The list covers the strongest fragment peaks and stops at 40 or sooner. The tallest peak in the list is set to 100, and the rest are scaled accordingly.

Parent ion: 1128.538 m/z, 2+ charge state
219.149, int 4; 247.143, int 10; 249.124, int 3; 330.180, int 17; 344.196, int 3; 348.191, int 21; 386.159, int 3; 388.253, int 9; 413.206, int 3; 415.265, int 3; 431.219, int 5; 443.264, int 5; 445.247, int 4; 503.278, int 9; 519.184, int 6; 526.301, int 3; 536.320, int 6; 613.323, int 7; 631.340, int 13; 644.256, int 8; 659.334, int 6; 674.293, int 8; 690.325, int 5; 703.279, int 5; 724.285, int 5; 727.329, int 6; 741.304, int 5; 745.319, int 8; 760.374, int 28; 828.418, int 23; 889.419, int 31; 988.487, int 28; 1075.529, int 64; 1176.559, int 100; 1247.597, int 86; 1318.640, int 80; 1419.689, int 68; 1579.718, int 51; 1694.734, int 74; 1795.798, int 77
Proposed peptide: VFTLTDC(cam)TAATSVEEQDAAVK, 0.99
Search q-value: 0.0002; Protein: Isochorismatase-like domain-containing protein (PPAR00522_LOCUS14767, A0A7S0VCW5); Protein positions: 159-179; Neutral mass: 2255.061 Da; Residues the ladder does not order: V1-F2, A18-K21
Marked peaks: 1176.559 y11 | 1247.597 y12 | 1318.640 y13 | 1795.798 y17 | 1694.734 y16 | 1419.689 y14 | 1075.529 y10 | 1579.718 y15 | 889.419 y8 | 988.487 y9 | 760.374 y7 | 348.191 b3 | 330.180 b3-18 | 631.340 y6 | 247.143 b2 | 503.278 y5 | 388.253 y4 | 613.323 y6-18 | 659.334 b6-18 | 443.264 b4-18 | 219.149 a2 | 249.124 int FT

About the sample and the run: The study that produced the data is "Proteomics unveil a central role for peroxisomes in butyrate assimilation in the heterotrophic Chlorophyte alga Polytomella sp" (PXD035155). Species: Polytomella sp. SAG 198.80. Recorded for this sample: strain: SAG 198.80; material: cells; medium: HBP medium with butyrate (1 gC/L); time: exponential growth phase. For digestion, trypsin was used. Run on Q Exactive HF.